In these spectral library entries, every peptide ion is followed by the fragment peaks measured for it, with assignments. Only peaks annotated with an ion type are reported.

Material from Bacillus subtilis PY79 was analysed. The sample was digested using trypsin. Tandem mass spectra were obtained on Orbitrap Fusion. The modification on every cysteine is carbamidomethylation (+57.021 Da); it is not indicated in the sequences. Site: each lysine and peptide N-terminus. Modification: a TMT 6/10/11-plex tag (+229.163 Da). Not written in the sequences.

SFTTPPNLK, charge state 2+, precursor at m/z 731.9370
212.104	1	internal PN
230.171	38	intact tag
289.208	7	a1
309.157	6	internal PPN
317.203	20	b1
342.220	1	y4-NH3++
350.733	4	y4++
376.277	19	y1
399.259	7	y5++
422.241	5	internal PPNL
436.277	11	a2
446.264	2	b2-H2O
464.272	18	b2
489.362	10	y2
537.325	9	a3
547.310	6	b3-H2O
565.320	35	b3
586.379	2	y3-NH3
603.405	11	y3
638.373	14	a4
648.357	14	b4-H2O
666.368	36	b4
700.458	32	y4
745.414	1	b5-H2O
780.486	4	y5-NH3
797.511	100	y5
898.558	12	y6
974.515	5	b7
999.607	4	y7
1059.602	2	a8
1087.598	5	b8
1146.666	3	y8
1462.872	79	p
Confidence in the match: 99%

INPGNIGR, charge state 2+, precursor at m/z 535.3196
112.087	2	Imm-R-NH3
158.093	6	y1-NH3
175.120	19	y1
230.171	60	intact tag
315.261	7	a1
343.256	9	b1
429.304	2	a2
457.299	18	b2
526.810	2	p-NH3++
596.318	4	y6-NH3
611.374	6	b4
613.344	13	y6
697.422	3	a5
710.362	3	y7-NH3
725.418	21	b5
727.388	16	y7
838.504	3	b6
1069.630	100	p
Confidence in the match: 99%

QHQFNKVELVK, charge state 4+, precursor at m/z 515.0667
101.071	16	Imm-Q
110.072	38	Imm-H
120.081	12	Imm-F
230.171	100	intact tag
358.230	42	b1
376.277	66	y1
467.294	62	a2
472.310	8	internal NK
475.346	42	y2
495.289	94	b2
588.430	37	y3
595.353	18	a3
619.379	9	internal FNK
623.348	78	b3
699.463	12	y4-H2O
717.473	30	y4
742.422	9	a4
770.417	13	b4
816.542	14	y5
867.433	12	b5-NH3
884.465	23	b5
1173.802	23	y6
1213.730	7	a6
1224.692	22	b6-NH3
1241.721	75	b6
1287.844	52	y7
1323.761	12	b7-NH3
1340.789	17	b7
1434.914	61	y8
1452.801	16	b8-NH3
1469.830	28	b8
1562.972	10	y9
Confidence in the match: 99%

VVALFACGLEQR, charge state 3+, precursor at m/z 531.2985
120.081	65	Imm-F
133.044	8	Imm-C(cam)
175.120	12	y1
218.060	4	internal CG
230.171	36	intact tag
286.152	7	y2-NH3
301.245	7	a1
303.179	20	y2
329.240	16	b1
331.145	5	internal CGL
428.309	26	b2
432.222	10	y3
471.351	5	a3
499.346	92	b3
545.306	8	y4
584.436	9	a4
602.328	43	y5
612.431	100	b4
731.505	5	a5
745.337	6	y6-NH3
759.500	31	b5
762.360	39	y6
830.536	7	b6
833.397	30	y7
980.465	7	y8
Confidence in the match: 99%

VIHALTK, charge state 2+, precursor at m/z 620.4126
110.072	6	Imm-H
181.109	2	internal HA-CO
209.104	5	internal HA
230.171	61	intact tag
251.151	5	internal IH
301.245	30	a1
322.188	8	internal IHA
329.240	57	b1
376.277	20	y1
414.329	6	a2
442.324	36	b2
477.325	26	y2
551.389	9	a3
579.384	28	b3
590.409	33	y3
622.426	3	a4
650.421	24	b4
661.447	47	y4
735.510	2	a5
763.505	13	b5
780.495	2	y5-H2O
798.506	49	y5
846.543	3	b6-H2O
864.553	4	b6
911.591	27	y6
1239.823	100	p
Confidence in the match: 99%